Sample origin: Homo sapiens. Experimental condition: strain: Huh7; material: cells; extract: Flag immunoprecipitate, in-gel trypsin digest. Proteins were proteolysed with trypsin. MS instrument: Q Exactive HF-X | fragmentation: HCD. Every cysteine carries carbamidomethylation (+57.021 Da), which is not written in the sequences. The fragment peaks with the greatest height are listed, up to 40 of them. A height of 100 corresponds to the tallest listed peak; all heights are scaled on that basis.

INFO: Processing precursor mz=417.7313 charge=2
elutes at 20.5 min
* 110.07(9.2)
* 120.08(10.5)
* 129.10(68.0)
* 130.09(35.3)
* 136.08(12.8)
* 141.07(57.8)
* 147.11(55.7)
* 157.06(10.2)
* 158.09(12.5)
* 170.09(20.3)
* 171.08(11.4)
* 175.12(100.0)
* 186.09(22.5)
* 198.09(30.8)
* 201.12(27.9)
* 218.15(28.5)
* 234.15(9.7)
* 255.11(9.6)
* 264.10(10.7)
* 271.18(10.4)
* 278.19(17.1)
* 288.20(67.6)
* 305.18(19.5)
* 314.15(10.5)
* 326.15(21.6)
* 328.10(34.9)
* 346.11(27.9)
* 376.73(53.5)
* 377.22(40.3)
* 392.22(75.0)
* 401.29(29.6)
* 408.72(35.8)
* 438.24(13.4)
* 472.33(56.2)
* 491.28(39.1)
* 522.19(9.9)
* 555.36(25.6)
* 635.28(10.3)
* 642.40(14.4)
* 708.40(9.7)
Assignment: GASAM[Oxidation]LLR [good]
Modified residues: oxidation on M5
Chemical formula: C34H63N11O11S
Calculated monoisotopic mass: 833.4429 Da
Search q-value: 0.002
Source protein: Solute carrier family 25 member 48 (SLC25A48, Q6ZT89)
Observed mass: 833.448 Da
What each peak is:
* 110.07(9.2) unknown
* 120.08(10.5) unknown
* 129.10(68.0) unknown
* 130.09(35.3) unknown
* 136.08(12.8) unknown
* 141.07(57.8) unknown
* 147.11(55.7) unknown
* 157.06(10.2) unknown
* 158.09(12.5) y(1)-NH3
* 170.09(20.3) unknown
* 171.08(11.4) unknown
* 175.12(100.0) y(1)
* 186.09(22.5) unknown
* 198.09(30.8) b(3)-H2O
* 201.12(27.9) unknown
* 218.15(28.5) unknown
* 234.15(9.7) unknown
* 255.11(9.6) unknown
* 264.10(10.7) unknown
* 271.18(10.4) y(2)-NH3
* 278.19(17.1) unknown
* 288.20(67.6) y(2)
* 305.18(19.5) unknown
* 314.15(10.5) unknown
* 326.15(21.6) unknown
* 328.10(34.9) unknown
* 346.11(27.9) unknown
* 376.73(53.5) unknown
* 377.22(40.3) unknown
* 392.22(75.0) unknown
* 401.29(29.6) y(3)
* 408.72(35.8) precursor-H2O^2+
* 438.24(13.4) unknown
* 472.33(56.2) unknown
* 491.28(39.1) unknown
* 522.19(9.9) unknown
* 555.36(25.6) y(5)-CH4SO
* 635.28(10.3) unknown
* 642.40(14.4) unknown
* 708.40(9.7) unknown